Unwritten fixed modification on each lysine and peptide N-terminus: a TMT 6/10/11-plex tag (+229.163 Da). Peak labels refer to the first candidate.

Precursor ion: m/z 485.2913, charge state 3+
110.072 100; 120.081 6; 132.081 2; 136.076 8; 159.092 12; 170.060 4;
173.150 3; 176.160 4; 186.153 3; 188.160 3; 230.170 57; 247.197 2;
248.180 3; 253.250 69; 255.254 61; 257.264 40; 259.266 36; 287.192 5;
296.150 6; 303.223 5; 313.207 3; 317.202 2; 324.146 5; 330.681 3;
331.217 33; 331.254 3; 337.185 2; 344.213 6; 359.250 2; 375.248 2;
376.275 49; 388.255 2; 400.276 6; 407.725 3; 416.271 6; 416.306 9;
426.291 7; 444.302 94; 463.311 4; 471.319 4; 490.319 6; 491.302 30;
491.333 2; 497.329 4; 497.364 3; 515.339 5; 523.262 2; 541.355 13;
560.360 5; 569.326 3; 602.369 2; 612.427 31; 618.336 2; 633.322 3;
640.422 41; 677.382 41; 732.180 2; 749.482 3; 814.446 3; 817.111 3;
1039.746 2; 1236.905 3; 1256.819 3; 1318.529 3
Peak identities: 376.28 is y1 +K, 491.30 is y2 +D, 677.38 is y3 +W, 814.45 is y4 +H, 407.73 is y4(2+), 331.22 is b1 +T, 444.30 is b2 +L, 541.36 is b3 +P, 640.42 is b4 +V, 359.25 is y1-NH3, 330.68 is y3-NH3(2+), 426.29 is b2-H2O, 303.22 is a1, 416.31 is a2, 612.43 is a4, 296.15 is int(HW-CO), 324.15 is int(HW), 110.07 is immonium H, 159.09 is immonium W, 230.17 is tag ion
Shortlist: {"TLPVHWDK": 0.99}
Calculated mass: 1452.8495 Da; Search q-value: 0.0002; Taxon: Pisum sativum; Neutral mass: 1452.852 Da

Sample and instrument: The material is from Lathyrus oleraceus subsp. oleraceus. Proteolysis was carried out with trypsin. Recorded on Q Exactive.